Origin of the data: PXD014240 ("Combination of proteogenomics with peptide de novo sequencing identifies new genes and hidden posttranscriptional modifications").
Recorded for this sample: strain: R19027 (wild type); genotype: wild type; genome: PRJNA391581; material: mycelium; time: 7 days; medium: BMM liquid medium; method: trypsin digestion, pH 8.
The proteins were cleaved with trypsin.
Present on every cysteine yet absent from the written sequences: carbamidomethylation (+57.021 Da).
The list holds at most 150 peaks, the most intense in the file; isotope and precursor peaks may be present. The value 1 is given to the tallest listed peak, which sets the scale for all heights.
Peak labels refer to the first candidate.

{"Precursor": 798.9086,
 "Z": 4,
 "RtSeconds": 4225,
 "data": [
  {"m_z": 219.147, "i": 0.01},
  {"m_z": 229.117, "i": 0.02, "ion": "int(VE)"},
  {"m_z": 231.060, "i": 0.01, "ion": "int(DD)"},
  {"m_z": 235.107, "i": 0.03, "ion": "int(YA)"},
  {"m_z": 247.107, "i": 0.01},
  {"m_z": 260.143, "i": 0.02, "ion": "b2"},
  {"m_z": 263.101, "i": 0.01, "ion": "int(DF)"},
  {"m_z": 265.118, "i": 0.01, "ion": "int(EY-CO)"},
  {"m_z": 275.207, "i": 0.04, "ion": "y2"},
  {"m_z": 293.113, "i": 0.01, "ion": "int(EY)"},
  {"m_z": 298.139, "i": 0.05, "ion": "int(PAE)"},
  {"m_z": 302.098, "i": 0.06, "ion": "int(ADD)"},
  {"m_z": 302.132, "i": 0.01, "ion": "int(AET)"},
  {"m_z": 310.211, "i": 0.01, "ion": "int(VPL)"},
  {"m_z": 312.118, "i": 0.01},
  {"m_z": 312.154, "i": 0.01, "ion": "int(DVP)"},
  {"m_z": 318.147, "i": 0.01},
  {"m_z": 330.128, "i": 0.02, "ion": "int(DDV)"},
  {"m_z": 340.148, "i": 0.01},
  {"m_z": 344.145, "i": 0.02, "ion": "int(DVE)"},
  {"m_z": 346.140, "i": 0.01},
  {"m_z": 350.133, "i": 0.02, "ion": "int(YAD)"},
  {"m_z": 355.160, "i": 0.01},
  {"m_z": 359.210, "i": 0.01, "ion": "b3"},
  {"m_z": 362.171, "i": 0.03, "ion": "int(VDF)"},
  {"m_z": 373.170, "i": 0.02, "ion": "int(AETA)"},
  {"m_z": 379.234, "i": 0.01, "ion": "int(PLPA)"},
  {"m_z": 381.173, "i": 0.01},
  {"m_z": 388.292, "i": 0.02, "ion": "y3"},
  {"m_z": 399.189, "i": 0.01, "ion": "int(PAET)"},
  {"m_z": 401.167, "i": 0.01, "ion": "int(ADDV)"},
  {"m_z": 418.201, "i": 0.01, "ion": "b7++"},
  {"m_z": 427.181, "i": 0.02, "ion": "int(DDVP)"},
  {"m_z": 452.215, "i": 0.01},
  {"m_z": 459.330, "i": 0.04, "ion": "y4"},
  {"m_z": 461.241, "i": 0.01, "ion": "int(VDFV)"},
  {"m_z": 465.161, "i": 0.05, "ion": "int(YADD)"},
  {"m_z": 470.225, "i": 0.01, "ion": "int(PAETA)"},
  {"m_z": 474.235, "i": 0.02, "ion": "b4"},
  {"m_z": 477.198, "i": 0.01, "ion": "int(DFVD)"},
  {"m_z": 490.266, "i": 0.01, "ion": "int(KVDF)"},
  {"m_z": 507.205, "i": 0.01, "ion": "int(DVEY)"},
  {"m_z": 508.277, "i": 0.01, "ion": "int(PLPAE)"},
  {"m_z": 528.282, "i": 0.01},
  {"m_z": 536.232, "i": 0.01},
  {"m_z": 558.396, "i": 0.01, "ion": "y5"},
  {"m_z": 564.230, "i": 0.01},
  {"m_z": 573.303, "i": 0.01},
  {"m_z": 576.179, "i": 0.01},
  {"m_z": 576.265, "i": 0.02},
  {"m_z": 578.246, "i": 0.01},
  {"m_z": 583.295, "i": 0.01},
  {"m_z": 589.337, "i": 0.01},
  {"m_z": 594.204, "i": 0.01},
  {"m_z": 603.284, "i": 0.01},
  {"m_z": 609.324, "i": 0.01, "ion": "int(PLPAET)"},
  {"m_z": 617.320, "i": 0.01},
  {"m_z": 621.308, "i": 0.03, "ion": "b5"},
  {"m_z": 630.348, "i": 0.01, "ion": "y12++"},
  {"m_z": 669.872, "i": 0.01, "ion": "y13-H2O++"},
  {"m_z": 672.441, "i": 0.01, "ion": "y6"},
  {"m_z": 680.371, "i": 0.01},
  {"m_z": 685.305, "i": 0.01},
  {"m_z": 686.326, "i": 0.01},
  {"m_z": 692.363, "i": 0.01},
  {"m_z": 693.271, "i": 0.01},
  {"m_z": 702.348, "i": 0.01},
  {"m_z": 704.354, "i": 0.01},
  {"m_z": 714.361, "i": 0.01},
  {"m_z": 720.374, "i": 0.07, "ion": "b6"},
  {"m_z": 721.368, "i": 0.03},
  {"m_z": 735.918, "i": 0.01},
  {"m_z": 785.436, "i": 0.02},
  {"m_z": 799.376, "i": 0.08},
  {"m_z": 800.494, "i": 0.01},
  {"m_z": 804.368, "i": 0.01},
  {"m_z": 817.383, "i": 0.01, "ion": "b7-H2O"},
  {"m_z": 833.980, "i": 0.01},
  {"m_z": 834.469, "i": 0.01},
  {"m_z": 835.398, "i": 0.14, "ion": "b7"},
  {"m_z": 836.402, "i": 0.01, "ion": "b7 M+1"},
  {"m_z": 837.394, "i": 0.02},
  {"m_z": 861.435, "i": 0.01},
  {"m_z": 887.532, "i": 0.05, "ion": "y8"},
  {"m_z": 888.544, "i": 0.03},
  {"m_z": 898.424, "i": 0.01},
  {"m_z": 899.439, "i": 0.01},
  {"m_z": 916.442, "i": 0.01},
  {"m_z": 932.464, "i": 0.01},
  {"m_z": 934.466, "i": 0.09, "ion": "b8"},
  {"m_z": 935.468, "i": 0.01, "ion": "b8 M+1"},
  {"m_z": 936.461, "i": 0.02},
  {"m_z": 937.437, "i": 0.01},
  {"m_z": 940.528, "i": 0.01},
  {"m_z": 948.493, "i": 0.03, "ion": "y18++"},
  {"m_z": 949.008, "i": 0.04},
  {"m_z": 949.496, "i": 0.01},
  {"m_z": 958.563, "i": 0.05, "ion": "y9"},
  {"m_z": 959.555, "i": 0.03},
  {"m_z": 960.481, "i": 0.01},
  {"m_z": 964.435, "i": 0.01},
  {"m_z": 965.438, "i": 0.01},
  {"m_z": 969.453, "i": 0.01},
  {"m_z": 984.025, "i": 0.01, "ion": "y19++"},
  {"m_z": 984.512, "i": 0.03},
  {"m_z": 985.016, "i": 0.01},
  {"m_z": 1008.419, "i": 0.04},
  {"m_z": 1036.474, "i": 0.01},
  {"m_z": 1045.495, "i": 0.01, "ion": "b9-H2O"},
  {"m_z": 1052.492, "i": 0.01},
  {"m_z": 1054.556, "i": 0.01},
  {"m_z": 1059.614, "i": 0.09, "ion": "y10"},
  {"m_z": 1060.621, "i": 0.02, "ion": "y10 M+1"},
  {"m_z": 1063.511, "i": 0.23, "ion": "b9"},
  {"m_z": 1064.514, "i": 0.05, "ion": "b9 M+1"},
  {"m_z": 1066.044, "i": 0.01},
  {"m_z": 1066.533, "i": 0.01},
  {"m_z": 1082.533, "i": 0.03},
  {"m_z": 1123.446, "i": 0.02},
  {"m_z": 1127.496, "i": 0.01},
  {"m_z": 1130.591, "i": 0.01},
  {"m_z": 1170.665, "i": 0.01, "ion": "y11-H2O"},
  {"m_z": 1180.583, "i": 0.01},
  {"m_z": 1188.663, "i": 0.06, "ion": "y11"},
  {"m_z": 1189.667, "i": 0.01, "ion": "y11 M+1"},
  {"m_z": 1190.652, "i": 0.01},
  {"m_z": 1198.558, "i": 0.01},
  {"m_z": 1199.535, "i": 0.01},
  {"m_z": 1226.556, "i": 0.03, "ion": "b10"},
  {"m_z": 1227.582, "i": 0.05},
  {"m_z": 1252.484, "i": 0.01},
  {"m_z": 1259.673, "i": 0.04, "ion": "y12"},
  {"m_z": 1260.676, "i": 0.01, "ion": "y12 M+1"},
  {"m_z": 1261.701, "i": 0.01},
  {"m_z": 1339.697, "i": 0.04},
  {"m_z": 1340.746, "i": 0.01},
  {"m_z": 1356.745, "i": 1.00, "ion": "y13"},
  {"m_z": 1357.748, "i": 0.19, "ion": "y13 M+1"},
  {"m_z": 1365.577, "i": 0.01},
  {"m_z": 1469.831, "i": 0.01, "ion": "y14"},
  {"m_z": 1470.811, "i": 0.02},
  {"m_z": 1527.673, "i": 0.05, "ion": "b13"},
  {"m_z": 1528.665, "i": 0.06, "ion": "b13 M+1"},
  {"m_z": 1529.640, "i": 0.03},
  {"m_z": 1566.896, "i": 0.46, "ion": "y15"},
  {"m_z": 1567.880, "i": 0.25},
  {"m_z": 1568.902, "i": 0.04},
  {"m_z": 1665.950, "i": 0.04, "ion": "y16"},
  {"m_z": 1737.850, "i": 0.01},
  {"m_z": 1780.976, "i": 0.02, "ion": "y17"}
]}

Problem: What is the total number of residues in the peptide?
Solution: Length: 29 residues.

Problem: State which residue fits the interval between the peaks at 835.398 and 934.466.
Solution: Observed difference: 99.068. Matching residue: valine (V). Residue mass: 99.068.

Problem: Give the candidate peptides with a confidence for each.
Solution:
  MKVDFVDVEYADDVPLPAETASQNVALKK (confident, 99%)

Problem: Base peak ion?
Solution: What appears at m/z 1356.745 is y13, namely the last 13 residues (PAETASQNVALKK), charge 1+.

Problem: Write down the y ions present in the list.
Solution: y2, y3, y4, y5, y6, y8, y9, y10, y11, y12, y13, y14, y15, y16, y17, y18 and y19.

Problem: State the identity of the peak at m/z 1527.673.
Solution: Ion b13 is the peak at m/z 1527.673: the first 13 residues (MKVDFVDVEYADD), charge 1+.